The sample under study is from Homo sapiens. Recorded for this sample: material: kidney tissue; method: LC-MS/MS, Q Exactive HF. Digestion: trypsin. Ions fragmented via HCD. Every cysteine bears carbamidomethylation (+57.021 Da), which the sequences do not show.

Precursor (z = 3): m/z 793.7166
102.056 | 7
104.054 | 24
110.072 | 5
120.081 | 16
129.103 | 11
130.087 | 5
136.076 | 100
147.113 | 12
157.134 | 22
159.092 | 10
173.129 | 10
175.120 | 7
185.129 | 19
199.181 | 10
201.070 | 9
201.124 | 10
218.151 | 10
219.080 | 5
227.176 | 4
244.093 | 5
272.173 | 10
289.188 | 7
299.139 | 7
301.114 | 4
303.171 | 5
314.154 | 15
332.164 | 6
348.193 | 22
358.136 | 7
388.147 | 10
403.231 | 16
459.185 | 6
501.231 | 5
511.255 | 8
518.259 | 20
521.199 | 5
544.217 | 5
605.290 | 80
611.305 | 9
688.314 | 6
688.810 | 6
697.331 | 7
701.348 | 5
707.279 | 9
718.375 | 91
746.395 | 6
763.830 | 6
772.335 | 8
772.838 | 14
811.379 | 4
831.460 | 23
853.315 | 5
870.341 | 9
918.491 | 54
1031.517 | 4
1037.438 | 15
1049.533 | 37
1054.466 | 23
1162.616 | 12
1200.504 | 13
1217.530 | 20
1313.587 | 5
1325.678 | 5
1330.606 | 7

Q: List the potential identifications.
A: ALYYWNNEYIMSLISDNAAK, 0.99

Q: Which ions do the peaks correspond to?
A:
  147.113 y1 +K
  218.151 y2 +A
  289.188 y3 +A
  403.231 y4 +N
  518.259 y5 +D
  605.290 y6 +S
  718.375 y7 +I
  831.460 y8 +L
  918.491 y9 +S
  1049.533 y10 +M
  1162.616 y11 +I
  1325.678 y12 +Y
  185.129 b2 +AL
  348.193 b3 +Y
  511.255 b4 +Y
  697.331 b5 +W
  811.379 b6 +N
  1054.466 b8 +NE
  1217.530 b9 +Y
  1330.606 b10 +I
  129.103 y1-H2O
  130.087 y1-NH3
  201.124 y2-NH3
  501.231 y5-NH3
  701.348 y7-NH3
  1031.517 y10-H2O
  1037.438 b8-NH3
  1200.504 b9-NH3
  1313.587 b10-NH3
  157.134 a2
  199.181 int(LI-CO)
  201.070 int(MS-H2O)
  219.080 int(MS)
  227.176 int(LI)
  244.093 int(NE)
  301.114 int(DNA)
  314.154 int(IMS-H2O)
  332.164 int(IMS)
  358.136 int(NNE)
  388.147 int(SDNA)
  521.199 int(NNEY)
  544.217 int(WNNE)
  102.056 E immonium
  104.054 M immonium
  136.076 Y immonium
  159.092 W immonium